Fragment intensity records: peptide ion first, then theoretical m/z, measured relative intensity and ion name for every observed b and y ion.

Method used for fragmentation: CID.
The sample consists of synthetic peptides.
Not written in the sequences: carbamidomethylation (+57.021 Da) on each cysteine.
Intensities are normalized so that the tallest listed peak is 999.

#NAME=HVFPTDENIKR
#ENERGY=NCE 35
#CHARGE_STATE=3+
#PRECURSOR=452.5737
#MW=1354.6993
# mass/charge,intensity,assignment
152.111,1,y2²⁺
175.119,160,y1
208.653,9,y3²⁺
237.135,360,b2
241.132,12,b4²⁺
265.674,93,y4²⁺
291.655,23,b5²⁺
303.214,149,y2
330.195,280,y5²⁺
349.169,20,b6²⁺
384.203,136,b3
387.709,61,y6²⁺
413.690,27,b7²⁺
416.298,100,y3
438.233,200,y7²⁺
481.256,8,b4
486.759,418,y8²⁺
527.254,27,b9²⁺
530.341,139,y4
560.293,999,y9²⁺
582.303,66,b5
591.301,52,b10²⁺
609.828,135,y10²⁺
659.383,56,y5
697.330,205,b6
774.410,46,y6
826.373,45,b7
875.458,51,y7
940.416,25,b8
972.511,32,y8
1053.500,5,b9

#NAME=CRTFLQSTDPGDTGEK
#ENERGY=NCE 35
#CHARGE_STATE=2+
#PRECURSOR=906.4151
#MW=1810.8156
# mass/charge,intensity,assignment
276.155,3,y2
317.139,2,b2
333.177,9,y3
409.680,1,y8²⁺
418.187,1,b3
434.225,100,y4
460.204,9,y9²⁺
549.251,8,y5
555.256,1,b9²⁺
565.255,4,b4
567.749,2,y11²⁺
603.782,1,b10²⁺
606.273,7,y6
624.291,2,y12²⁺
632.293,3,b11²⁺
678.339,17,b5
697.825,1,y13²⁺
703.326,779,y7
740.330,2,b13²⁺
768.841,4,b14²⁺
806.398,39,b6
818.353,13,y8
826.400,7,y15²⁺
833.362,18,b15²⁺
893.430,5,b7
919.400,1,y9
994.477,18,b8
1006.432,23,y10
1109.504,999,b9
1134.491,6,y11
1206.557,3,b10
1247.575,7,y12
1263.579,9,b11
1378.606,148,b12
1394.643,4,y13
1479.653,8,b13
1495.691,10,y14
1536.675,4,b14
1665.717,17,b15

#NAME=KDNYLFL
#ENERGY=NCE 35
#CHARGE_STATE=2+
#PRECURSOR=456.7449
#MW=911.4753
# mass/charge,intensity,assignment
132.102,59,y1
244.129,117,b2
261.121,29,b4²⁺
279.170,21,y2
317.663,17,b5²⁺
358.172,27,b3
391.198,999,b6²⁺
392.254,279,y3
521.235,78,b4
555.318,33,y4
634.320,26,b5
669.361,222,y5
781.388,241,b6
784.388,111,y6

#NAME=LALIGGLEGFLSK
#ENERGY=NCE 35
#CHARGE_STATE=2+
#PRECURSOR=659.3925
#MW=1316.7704
# mass/charge,intensity,assignment
185.128,2,b2
234.145,89,y2
298.213,236,b3
347.229,73,y3
397.226,8,y7²⁺
411.297,133,b4
454.248,16,y9²⁺
468.318,57,b5
494.297,67,y4
510.790,55,y10²⁺
525.340,62,b6
551.319,217,y5
567.332,279,y11²⁺
602.850,65,y12²⁺
638.424,124,b7
680.361,142,y6
767.466,124,b8
793.445,61,y7
824.488,39,b9
850.467,271,y8
907.488,999,y9
971.556,110,b10
1020.572,290,y10
1084.640,186,b11
1133.656,91,y11
1171.672,69,b12
1204.694,8,y12

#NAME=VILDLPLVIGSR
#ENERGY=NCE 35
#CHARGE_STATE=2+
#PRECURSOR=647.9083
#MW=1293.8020
# mass/charge,intensity,assignment
213.160,123,b2
262.151,32,y2
319.172,143,y3
326.244,83,b3
371.235,13,y7²⁺
427.777,28,y8²⁺
432.257,167,y4
441.271,293,b4
485.290,25,y9²⁺
531.325,52,y5
541.832,308,y10²⁺
554.355,558,b5
598.374,74,y11²⁺
644.409,1,y6
741.462,999,y7
764.492,49,b7
854.546,152,y8
863.560,132,b8
969.573,222,y9
976.644,106,b9
1033.666,21,b10
1082.657,512,y10
1120.698,23,b11
1195.741,11,y11

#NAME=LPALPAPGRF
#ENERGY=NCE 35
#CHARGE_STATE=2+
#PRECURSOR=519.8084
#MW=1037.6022
# mass/charge,intensity,assignment
166.086,20,y1
211.144,29,b2
274.153,2,y5²⁺
282.181,325,b3
322.679,55,y6²⁺
379.209,29,y3
379.221,29,y7²⁺
395.265,351,b4
414.740,8,y8²⁺
437.269,68,b9²⁺
463.266,138,y9²⁺
476.262,72,y4
492.318,18,b5
547.299,20,y5
563.355,28,b6
644.352,999,y6
660.408,1,b7
757.436,46,y7
828.473,70,y8
873.531,18,b9
925.525,6,y9

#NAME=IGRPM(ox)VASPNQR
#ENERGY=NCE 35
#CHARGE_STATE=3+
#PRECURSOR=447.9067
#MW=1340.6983
# mass/charge,intensity,assignment
164.111,1,b3²⁺
171.113,9,b2
175.119,17,y1
209.114,15,y3²⁺
257.640,208,y4²⁺
286.155,57,b5²⁺
301.156,115,y5²⁺
327.214,57,b3
335.689,196,b6²⁺
336.675,41,y6²⁺
371.207,999,b7²⁺
386.209,12,y7²⁺
414.723,433,b8²⁺
417.220,53,y3
424.267,80,b4
463.250,22,b9²⁺
508.253,23,y9²⁺
514.273,463,y4
520.271,9,b10²⁺
571.302,53,b5
584.301,24,b11²⁺
586.304,44,y10²⁺
601.305,693,y5
614.814,291,y11²⁺
670.370,83,b6
672.342,92,y6
741.408,57,b7
771.411,8,y7
828.440,54,b8
918.446,1,y8

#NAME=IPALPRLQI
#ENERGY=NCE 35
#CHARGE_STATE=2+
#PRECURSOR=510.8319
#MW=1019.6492
# mass/charge,intensity,assignment
211.144,37,b2
260.160,2,y2
265.176,1,y4²⁺
282.181,142,b3
313.703,12,y5²⁺
324.713,1,b6²⁺
370.245,6,y6²⁺
373.245,2,y3
381.255,1,b7²⁺
395.265,92,b4
405.763,3,y7²⁺
445.285,84,b8²⁺
454.290,999,y8²⁺
492.318,3,b5
529.346,5,y4
626.398,438,y5
648.419,5,b6
739.482,80,y6
761.503,6,b7
810.520,166,y7
889.562,7,b8
907.572,38,y8